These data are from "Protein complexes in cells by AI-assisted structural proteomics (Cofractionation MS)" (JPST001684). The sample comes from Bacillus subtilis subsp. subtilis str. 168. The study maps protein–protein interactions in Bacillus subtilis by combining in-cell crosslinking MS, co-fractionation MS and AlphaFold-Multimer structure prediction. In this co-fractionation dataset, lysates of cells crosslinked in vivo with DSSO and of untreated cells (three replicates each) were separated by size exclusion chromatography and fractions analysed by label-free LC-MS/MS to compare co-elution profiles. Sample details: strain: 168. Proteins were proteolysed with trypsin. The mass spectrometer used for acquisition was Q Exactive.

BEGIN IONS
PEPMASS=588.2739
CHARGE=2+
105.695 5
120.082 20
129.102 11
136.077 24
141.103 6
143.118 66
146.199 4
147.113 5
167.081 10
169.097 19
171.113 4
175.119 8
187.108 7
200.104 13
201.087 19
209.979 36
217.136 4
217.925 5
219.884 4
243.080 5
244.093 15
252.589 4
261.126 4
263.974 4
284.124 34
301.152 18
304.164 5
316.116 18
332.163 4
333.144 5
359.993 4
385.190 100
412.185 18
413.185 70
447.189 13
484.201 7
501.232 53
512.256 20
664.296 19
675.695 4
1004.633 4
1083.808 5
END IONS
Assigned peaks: 333.14 [y3 +DQA] | 501.23 [y5 +PA] | 664.30 [y6 +Y] | 243.08 [b2 +(pyro)-QM] | 413.19 [b4 +GI] | 512.26 [b5 +V] | 200.10 [y2-H2O] | 201.09 [y2-NH3] | 316.12 [y3-NH3] | 484.20 [y5-NH3] | 385.19 [a4] | 284.12 [int. PAD] | 332.16 [int. YPA] | 412.19 [int. PADQ] | 447.19 [int. YPAD] | 136.08 [Imm-Y]
Likeliest peptide: (pyro)-QMGIVYPADQA (prob. 0.99)
Precursor mass error: +0.3 ppm | Cleavages seen: 5 of 10 | Protein: scyllo-inositol 2-dehydrogenase (NADP(+)) IolU (iolU, O05265) | Location: 318-328 | Organism: Bacillus subtilis | Residues whose order the peaks leave open: Q1-M2, G3-I4, P7-A8, D9-A11